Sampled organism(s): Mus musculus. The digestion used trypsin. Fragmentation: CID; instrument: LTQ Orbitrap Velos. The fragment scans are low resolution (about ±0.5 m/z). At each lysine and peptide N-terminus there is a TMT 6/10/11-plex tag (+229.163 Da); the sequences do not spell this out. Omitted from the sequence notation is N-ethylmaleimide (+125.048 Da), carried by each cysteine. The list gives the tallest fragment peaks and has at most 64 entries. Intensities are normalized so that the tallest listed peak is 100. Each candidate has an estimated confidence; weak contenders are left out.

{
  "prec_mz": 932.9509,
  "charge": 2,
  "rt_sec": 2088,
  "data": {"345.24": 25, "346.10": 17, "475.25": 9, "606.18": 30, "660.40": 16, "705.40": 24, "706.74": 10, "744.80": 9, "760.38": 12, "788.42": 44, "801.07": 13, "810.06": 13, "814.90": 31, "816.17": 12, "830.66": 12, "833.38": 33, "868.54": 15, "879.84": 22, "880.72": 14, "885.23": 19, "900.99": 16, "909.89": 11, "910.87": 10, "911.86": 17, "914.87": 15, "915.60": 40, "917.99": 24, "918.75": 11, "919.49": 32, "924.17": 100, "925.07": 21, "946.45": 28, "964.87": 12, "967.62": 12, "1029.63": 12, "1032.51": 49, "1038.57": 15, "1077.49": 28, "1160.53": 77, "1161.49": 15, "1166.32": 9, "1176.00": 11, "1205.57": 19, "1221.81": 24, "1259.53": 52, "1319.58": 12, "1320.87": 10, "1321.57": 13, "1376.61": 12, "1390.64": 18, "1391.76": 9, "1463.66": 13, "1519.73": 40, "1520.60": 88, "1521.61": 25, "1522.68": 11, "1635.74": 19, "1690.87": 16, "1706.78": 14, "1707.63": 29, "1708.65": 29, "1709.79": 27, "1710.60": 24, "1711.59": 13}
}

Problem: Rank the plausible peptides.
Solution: DGSGNQMLQVMENGR, probability 0.99

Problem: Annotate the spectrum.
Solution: 475.25 (y4+); 606.18 (y5+ +M); 705.40 (y6+ +V); 833.38 (y7+ +Q); 946.45 (y8+ +L); 1077.49 (y9+ +M); 1205.57 (y10+ +Q); 1319.58 (y11+ +N); 1376.61 (y12+ +G); 1463.66 (y13+ +S); 1520.60 (y14+ +G); 345.24 (b1+ +D); 660.40 (b5+); 788.42 (b6+ +Q); 919.49 (b7+ +M); 1032.51 (b8+ +L); 1160.53 (b9+ +Q); 1259.53 (b10+ +V); 1390.64 (b11+ +M); 1519.73 (b12+ +E); 1690.87 (b14+ +NG); 760.38 (a6+); 924.17 (precursor-H2O++); 1161.49 (b9+ 13C); 1391.76 (b11+ 13C); 1521.61 (y14+ 13C)

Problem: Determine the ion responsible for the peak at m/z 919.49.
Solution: mz=919.49; ion=b7+; description=the first 7 residues (DGSGNQM), charge 1+